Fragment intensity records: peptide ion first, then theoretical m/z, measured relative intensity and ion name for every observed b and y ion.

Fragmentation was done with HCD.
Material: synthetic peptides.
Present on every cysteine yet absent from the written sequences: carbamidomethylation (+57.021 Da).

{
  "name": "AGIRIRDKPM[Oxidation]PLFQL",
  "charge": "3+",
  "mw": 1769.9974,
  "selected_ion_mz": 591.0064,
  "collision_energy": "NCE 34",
  "mz": [129.066, 132.102, 242.150, 260.160, 334.222, 391.735, 398.251, 407.229, 455.783, 504.309, 520.313, 577.827, 617.366, 626.353, 682.895, 756.429, 765.435, 782.463, 820.459, 910.558],
  "int": [5, 87, 100, 23, 5, 35, 10, 6, 10, 8, 3, 79, 3, 10, 89, 85, 31, 56, 40, 3],
  "assignment": ["b2", "y1", "b3", "y2", "b6^2", "b7^2", "b4", "y3", "b8^2", "b9^2", "y4", "b10^2", "y5", "b11^2", "b12^2", "b13^2", "y12^2", "b7", "b14^2", "b8"]
}

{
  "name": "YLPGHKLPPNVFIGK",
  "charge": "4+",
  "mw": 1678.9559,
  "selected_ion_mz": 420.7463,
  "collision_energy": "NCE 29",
  "mz": [147.113, 204.134, 232.647, 277.155, 282.181, 302.845, 317.218, 374.207, 417.252, 431.229, 436.255, 453.763, 464.287, 468.610, 502.290, 559.311, 563.355, 653.885, 677.398, 702.411, 774.451, 809.467, 871.504],
  "int": [45, 100, 7, 31, 2, 2, 63, 2, 5, 9, 27, 2, 79, 17, 7, 7, 22, 3, 14, 2, 13, 2, 14],
  "assignment": ["y1", "y2", "y4^2", "b2", "y5^2", "b8^3", "y3", "b3", "y11^3", "b4", "y8^2", "b8^2", "y4", "y13^3", "b9^2", "b10^2", "y5", "y12^2", "y6", "y13^2", "y7", "b7", "y8"]
}

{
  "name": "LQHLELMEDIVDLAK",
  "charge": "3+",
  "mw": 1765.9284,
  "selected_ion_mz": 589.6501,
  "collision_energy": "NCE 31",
  "mz": [147.113, 218.150, 242.150, 273.168, 311.171, 329.710, 331.234, 367.713, 379.209, 387.224, 433.234, 446.261, 492.293, 497.755, 517.265, 545.329, 555.268, 621.336, 658.413, 734.420, 773.440, 865.460, 902.483, 994.503, 1033.523, 1109.530],
  "int": [16, 18, 2, 1, 5, 2, 22, 8, 19, 2, 2, 43, 12, 6, 2, 100, 12, 62, 39, 97, 79, 27, 68, 6, 11, 31],
  "assignment": ["y1", "y2", "b2", "y5^2", "b5^2", "y6^2", "y3", "b6^2", "b3", "y7^2", "b7^2", "y4", "b4", "b8^2", "y9^2", "y5", "b9^2", "b5", "y6", "b6", "y7", "b7", "y8", "b8", "y9", "b9"]
}

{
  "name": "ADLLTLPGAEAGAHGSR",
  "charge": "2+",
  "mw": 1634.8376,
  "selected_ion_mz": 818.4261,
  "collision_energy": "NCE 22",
  "mz": [300.155, 319.172, 413.239, 456.231, 505.244, 514.287, 561.786, 584.290, 612.310, 627.371, 655.327, 668.852, 725.394, 784.370, 855.407, 912.428, 1009.481, 1122.565, 1223.613, 1317.680],
  "int": [8, 3, 6, 2, 7, 14, 5, 2, 6, 21, 3, 5, 9, 3, 1, 4, 100, 8, 8, 1],
  "assignment": ["b3", "y3", "b4", "y4", "y11^2", "b5", "y12^2", "y6", "y13^2", "b6", "y7", "y14^2", "y15^2", "y8", "y9", "y10", "y11", "y12", "y13", "b14"]
}

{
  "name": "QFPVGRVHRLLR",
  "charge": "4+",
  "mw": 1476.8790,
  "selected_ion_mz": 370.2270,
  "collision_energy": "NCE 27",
  "mz": [175.119, 336.218, 369.240, 397.261, 401.287, 401.591, 450.614],
  "int": [2, 7, 16, 2, 1, 100, 7],
  "assignment": ["y1", "y8^3", "y9^3", "y6^2", "y3", "y10^3", "y11^3"]
}

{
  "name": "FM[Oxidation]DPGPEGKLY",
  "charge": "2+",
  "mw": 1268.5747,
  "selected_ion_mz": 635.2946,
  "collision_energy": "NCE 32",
  "mz": [182.081, 295.111, 295.165, 353.692, 382.203, 410.138, 423.260, 430.729, 480.282, 488.243, 507.191, 544.758, 564.212, 609.324, 706.377, 763.398, 790.308, 847.329, 860.451, 975.478, 1088.508, 1122.514],
  "int": [60, 33, 11, 2, 1, 49, 5, 14, 11, 3, 1, 3, 6, 3, 19, 18, 7, 5, 100, 22, 2, 3],
  "assignment": ["y1", "b2", "y2", "y6^2", "y7^2", "b3", "y3", "y8^2", "y4", "y9^2", "b4", "b10^2", "b5", "y5", "y6", "y7", "b7", "b8", "y8", "y9", "b10", "y10"]
}

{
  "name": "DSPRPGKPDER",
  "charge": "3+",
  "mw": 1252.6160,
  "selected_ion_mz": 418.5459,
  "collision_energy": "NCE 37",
  "mz": [175.119, 203.066, 258.624, 304.162, 399.709, 419.188, 456.220, 477.759, 516.241, 526.286, 569.802, 610.294, 644.336, 701.358, 738.389, 798.410, 835.442],
  "int": [22, 5, 22, 100, 3, 22, 4, 2, 30, 20, 3, 2, 1, 2, 5, 16, 2],
  "assignment": ["y1", "b2", "y4^2", "y2", "y7^2", "y3", "b4", "y8^2", "y4", "y9^2", "y10^2", "b6", "y5", "y6", "b7", "y7", "b8"]
}

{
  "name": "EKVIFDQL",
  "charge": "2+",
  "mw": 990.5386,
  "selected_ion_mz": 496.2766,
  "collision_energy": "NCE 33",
  "mz": [132.102, 258.145, 260.160, 357.213, 375.187, 470.297, 522.256, 617.366, 732.393, 860.451],
  "int": [100, 50, 25, 100, 10, 50, 5, 20, 30, 10],
  "assignment": ["y1", "b2", "y2", "b3", "y3", "b4", "y4", "b5", "b6", "b7"]
}

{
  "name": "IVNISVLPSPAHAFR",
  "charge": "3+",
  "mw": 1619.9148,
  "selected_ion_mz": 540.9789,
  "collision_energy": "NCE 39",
  "mz": [175.119, 213.160, 265.645, 301.164, 322.187, 327.203, 349.690, 393.206, 440.287, 441.733, 498.275, 527.319, 530.283, 601.320, 698.373, 785.405, 882.458, 995.542, 1094.611, 1181.643],
  "int": [6, 29, 9, 2, 4, 28, 29, 13, 1, 17, 5, 1, 11, 7, 33, 15, 100, 16, 4, 10],
  "assignment": ["y1", "b2", "y4^2", "y5^2", "y2", "b3", "y6^2", "y7^2", "b4", "y8^2", "y9^2", "b5", "y4", "y5", "y6", "y7", "y8", "y9", "y10", "y11"]
}

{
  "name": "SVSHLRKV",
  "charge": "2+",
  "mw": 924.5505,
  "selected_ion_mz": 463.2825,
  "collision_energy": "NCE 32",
  "mz": [118.086, 187.108, 246.181, 274.140, 326.716, 340.696, 370.232, 402.282, 404.743, 411.199, 419.767, 515.366, 524.283, 652.425, 680.384, 739.457, 808.479],
  "int": [1, 25, 5, 3, 34, 1, 74, 10, 9, 4, 10, 38, 1, 26, 3, 100, 2],
  "assignment": ["y1", "b2", "y2", "b3", "y5^2", "b6^2", "y6^2", "y3", "b7^2", "b4", "y7^2", "y4", "b5", "y5", "b6", "y6", "b7"]
}

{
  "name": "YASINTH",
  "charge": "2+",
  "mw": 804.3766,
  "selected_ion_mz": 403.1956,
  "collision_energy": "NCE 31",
  "mz": [156.077, 235.108, 257.124, 286.145, 371.167, 484.251, 571.283, 642.321],
  "int": [100, 28, 52, 2, 43, 11, 43, 22],
  "assignment": ["y1", "b2", "y2", "y5^2", "y3", "y4", "y5", "y6"]
}

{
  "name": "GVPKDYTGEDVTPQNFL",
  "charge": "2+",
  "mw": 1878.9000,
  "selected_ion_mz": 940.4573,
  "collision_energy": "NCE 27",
  "mz": [132.102, 157.097, 279.170, 393.213, 497.272, 521.272, 618.325, 631.799, 660.335, 719.372, 744.354, 761.383, 801.376, 818.404, 862.412, 874.910, 947.447, 1062.474, 1119.532, 1161.542, 1220.579, 1262.590, 1487.701, 1601.744, 1723.817],
  "int": [1, 2, 9, 7, 2, 2, 100, 3, 6, 19, 2, 4, 3, 1, 22, 8, 5, 10, 1, 15, 1, 55, 6, 2, 1],
  "assignment": ["y1", "b2", "y2", "y3", "b5", "y4", "y5", "b12^2", "b6", "y6", "b14^2", "b7", "b15^2", "b8", "y15^2", "b16^2", "b9", "b10", "y10", "b11", "y11", "b12", "b14", "b15", "y15"]
}

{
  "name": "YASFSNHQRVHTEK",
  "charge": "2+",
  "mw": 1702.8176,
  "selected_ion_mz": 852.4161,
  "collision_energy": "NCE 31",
  "mz": [147.113, 235.108, 276.155, 322.140, 377.203, 514.262, 595.789, 613.330, 618.316, 664.318, 691.850, 714.842, 735.366, 769.432, 779.363, 807.342, 897.490, 935.401, 1034.549, 1091.502, 1148.592, 1190.570, 1235.624, 1327.629],
  "int": [20, 35, 15, 23, 85, 50, 13, 22, 29, 33, 30, 29, 58, 30, 100, 23, 52, 23, 39, 36, 23, 36, 33, 52],
  "assignment": ["y1", "b2", "y2", "b3", "y3", "y4", "b10^2", "y5", "y10^2", "b11^2", "y11^2", "b12^2", "y12^2", "y6", "b13^2", "b7", "y7", "b8", "y8", "b9", "y9", "b10", "y10", "b11"]
}